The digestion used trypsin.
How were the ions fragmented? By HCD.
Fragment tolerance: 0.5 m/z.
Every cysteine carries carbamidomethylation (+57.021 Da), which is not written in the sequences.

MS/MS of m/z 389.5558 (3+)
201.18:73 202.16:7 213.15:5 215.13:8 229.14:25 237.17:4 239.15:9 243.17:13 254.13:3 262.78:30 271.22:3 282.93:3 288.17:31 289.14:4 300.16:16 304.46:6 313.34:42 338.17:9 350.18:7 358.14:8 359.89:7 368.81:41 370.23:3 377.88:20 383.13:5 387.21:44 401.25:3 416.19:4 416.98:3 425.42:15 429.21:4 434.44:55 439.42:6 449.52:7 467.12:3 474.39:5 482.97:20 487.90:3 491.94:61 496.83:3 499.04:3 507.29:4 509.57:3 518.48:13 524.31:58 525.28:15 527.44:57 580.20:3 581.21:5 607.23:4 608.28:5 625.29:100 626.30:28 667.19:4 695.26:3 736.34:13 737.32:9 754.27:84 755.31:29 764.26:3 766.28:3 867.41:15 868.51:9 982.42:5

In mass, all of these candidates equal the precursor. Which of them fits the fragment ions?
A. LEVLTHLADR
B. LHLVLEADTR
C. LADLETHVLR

C, sequence LADLETHVLR. Ion matches (b and y): 6 for A, 3 for B and 15 for C.

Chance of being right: 99%
Interpreted peaks: 262.78 [b5-H2O++ or y4++]; 288.17 [y2+]; 300.16 [b3+]; 313.34 [y5++]; 368.81 [y6-H2O++]; 370.23 [y3-NH3+]; 377.88 [y6++]; 387.21 [y3+]; 425.42 [y7-H2O++]; 434.44 [y7++]; 491.94 [y8++]; 496.83 [b9++]; 507.29 [y4-NH3+]; 524.31 [y4+]; 525.28 [y4+ M+1]; 527.44 [y9++]; 608.28 [y5-NH3+]; 625.29 [y5+]; 626.30 [y5+ M+1]; 736.34 [y6-H2O+]; 754.27 [y6+]; 755.31 [y6+ M+1]; 867.41 [y7+]; 868.51 [y7+ M+1]; 982.42 [y8+]